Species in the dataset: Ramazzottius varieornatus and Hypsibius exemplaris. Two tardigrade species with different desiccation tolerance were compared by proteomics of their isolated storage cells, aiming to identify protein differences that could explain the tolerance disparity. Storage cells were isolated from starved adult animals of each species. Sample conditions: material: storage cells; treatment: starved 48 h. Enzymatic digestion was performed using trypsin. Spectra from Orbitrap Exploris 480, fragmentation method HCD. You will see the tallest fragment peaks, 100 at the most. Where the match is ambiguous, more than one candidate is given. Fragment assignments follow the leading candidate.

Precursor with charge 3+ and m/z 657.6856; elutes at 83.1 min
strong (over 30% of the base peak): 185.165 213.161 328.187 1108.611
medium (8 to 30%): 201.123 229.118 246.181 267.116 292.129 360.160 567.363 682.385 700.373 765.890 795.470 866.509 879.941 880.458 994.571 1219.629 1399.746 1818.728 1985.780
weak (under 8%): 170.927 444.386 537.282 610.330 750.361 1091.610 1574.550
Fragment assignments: 185.165: a2; 201.123: internal DL-CO; 213.161: b2; 229.118: internal DL; 246.181: y2; 292.129: internal YQ; 328.187: b3; 360.160: internal DLM; 567.363: y5; 610.330: y11-NH3^2; 682.385: y6; 700.373: y12^2; 765.890: y13^2; 795.470: y7; 866.509: y8; 879.941: y15^2; 994.571: y9; 1108.611: y10; 1219.629: y11-NH3; 1399.746: y12
Proposed peptide: LVDLMYQNQAIDHAIVK 99%
Modified residues: none | Calculated mass: 1970.0295 Da | Cleavages seen: 11 of 16 | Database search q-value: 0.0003 | From protein: Dolichyl-diphosphooligosaccharide--protein glycosyltransferase subunit 1 (RvY_05214-1, A0A1D1V443) | Protein positions: 353-369 | Observed mass: 1970.035 Da